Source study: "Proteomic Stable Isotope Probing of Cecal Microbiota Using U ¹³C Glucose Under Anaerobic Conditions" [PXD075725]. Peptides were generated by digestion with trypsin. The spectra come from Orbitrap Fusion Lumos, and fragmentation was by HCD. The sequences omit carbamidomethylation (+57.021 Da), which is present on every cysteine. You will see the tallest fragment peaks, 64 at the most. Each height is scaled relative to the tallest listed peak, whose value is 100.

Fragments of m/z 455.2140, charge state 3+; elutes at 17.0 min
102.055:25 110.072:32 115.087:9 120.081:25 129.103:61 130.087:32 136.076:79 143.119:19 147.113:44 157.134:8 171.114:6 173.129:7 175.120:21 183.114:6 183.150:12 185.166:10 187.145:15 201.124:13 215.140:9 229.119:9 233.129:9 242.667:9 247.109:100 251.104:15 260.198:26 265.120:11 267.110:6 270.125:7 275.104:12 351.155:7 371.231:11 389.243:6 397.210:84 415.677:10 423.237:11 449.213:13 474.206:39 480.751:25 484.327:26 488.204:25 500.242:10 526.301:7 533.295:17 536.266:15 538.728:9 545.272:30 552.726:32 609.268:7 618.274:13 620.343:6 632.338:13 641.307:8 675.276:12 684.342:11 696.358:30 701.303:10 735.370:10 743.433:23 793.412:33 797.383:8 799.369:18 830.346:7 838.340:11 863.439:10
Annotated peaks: 147.113 y1 +K, 260.198 y2 +L, 389.243 y3 +E, 526.301 y4 +H, 423.237 y6++ +RY, 480.751 y7++ +D, 545.272 y8++ +E, 275.104 b2 +[Gln->pyro-Glu]-QY, 675.276 b5 +EDR, 838.340 b6 +Y, 488.204 b7++ +H, 552.726 b8++ +E, 609.268 b9++ +L, 129.103 y1-H2O, 130.087 y1-NH3, 371.231 y3-H2O, 536.266 y8-H2O++, 247.109 a2, 449.213 prec-H2O+++, 267.110 int. HE, 102.055 E immonium, 110.072 H immonium, 136.076 Y immonium
Proposed sequence: [Gln->pyro-Glu]-QYEDRYHELK (99%)
Modified residues: cyclisation to pyroglutamate on the N-terminus
Formula: C61H86N16O20
Theoretical neutral mass: 1362.6204 Da
Error: -0.2 ppm
Intensity explained: 50%
Bonds covered: 8 of 9
Residues whose order the peaks leave open: Q1-Y2